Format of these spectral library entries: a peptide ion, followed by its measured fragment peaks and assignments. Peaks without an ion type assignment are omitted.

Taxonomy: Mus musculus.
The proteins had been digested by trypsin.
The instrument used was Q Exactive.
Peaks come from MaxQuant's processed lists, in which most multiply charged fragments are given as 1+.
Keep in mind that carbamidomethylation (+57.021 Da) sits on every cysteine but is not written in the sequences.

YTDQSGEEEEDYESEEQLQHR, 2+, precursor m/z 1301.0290
187.072 14 internal-GE
198.088 6 internal-QS-H2O
199.072 5 internal-TD-H2O
216.098 6 internal-QS
217.082 8 internal-TD
237.124 23 a2
241.083 11 internal-EE-H2O
244.093 18 internal-DQ
247.108 9 b2-H2O
259.093 12 internal-EE
265.119 28 b2
274.104 9 internal-SGE
294.167 5 y2-H2O
295.152 7 y2-NH3
312.178 57 y2
313.115 6 internal-DQS-H2O
316.115 8 internal-GEE
331.126 9 internal-DQS
345.142 13 internal-TDQ
362.135 15 b3-H2O
380.145 11 b3
388.138 5 internal-EEE
403.147 10 internal-SGEE
440.237 53 y3
491.181 5 b4-NH3
553.322 30 y4
595.235 6 b5
664.357 6 y5-NH3
681.379 50 y5
810.423 45 y6
939.466 24 y7
1009.472 9 y8-NH3
1026.498 98 y8
1138.524 9 y9-NH3
1155.544 57 y9
1318.604 100 y10
1416.600 7 y11-NH3
1433.627 73 y11
1562.672 53 y12
1673.695 13 y13-H2O
1691.715 50 y13
1802.742 20 y14-H2O
2006.831 28 y16
2093.864 19 y17
Match probability: 0.99

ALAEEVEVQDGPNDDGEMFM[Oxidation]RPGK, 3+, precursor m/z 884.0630
185.129 100 b2
204.134 4 y2
256.166 28 b3
301.188 36 y3
312.121 4 internal-AEE-H2O
314.172 9 internal-LAE
328.188 8 internal-VEV
330.131 57 internal-AEE
340.151 20 internal-EEV-H2O
343.163 6 internal-VQD
358.161 26 internal-EEV
385.208 13 b4
429.201 12 internal-AEEV
442.157 5 internal-PNDD
457.289 23 y4
487.204 4 internal-EEVE
499.178 7 internal-PNDDG
514.247 3 b5
604.322 4 y5
687.394 4 y6-CH4SO
783.844 5 y14 2+
818.436 21 y7-CH4SO
882.441 18 y7
1004.498 32 y9-CH4SO
1068.505 30 y9
1119.525 27 y10-CH4SO
1183.518 20 y10
1298.537 3 y11
1445.640 10 y13-CH4SO
1502.674 37 y14-CH4SO
1566.679 24 y14
1617.698 3 y15-CH4SO
1681.685 6 y15
Match probability: 0.85
Close rivals: ALAEEVEVQDGPNDDGEM[Oxidation]FMRPGK, 0.15

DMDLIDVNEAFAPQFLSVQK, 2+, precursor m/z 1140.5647
187.108 4 internal-SV
198.124 2 internal-PQ-CO
199.181 3 internal-LI-CO
201.124 8 internal-LS
215.103 2 internal-DV
219.080 20 a2
226.119 20 internal-PQ
227.176 2 internal-LI
228.134 2 internal-VQ
229.119 10 internal-DL
244.093 6 internal-NE
247.075 25 b2
257.161 6 y2-H2O
258.145 9 y2-NH3
275.172 7 y2
297.155 2 internal-APQ
315.131 6 internal-NEA
342.203 8 internal-DLI
344.092 2 b3-H2O
360.160 4 internal-MDL
362.102 100 b3
373.188 25 internal-PQF
374.240 3 y3
444.226 4 internal-FAPQ
447.192 9 a4
457.231 5 internal-DLID
458.187 2 internal-DVNE
461.273 21 y4
475.187 26 b4
486.273 17 internal-PQFL
573.304 5 internal-PQFLS
574.360 8 y5
588.268 5 b5
672.369 2 internal-PQFLSV
703.293 3 b6
721.426 10 y6
929.519 3 y8-NH3
946.538 47 y8
1017.576 16 y9
1164.640 5 y10
1235.682 7 y11
1478.761 7 y13
Match probability: 0.99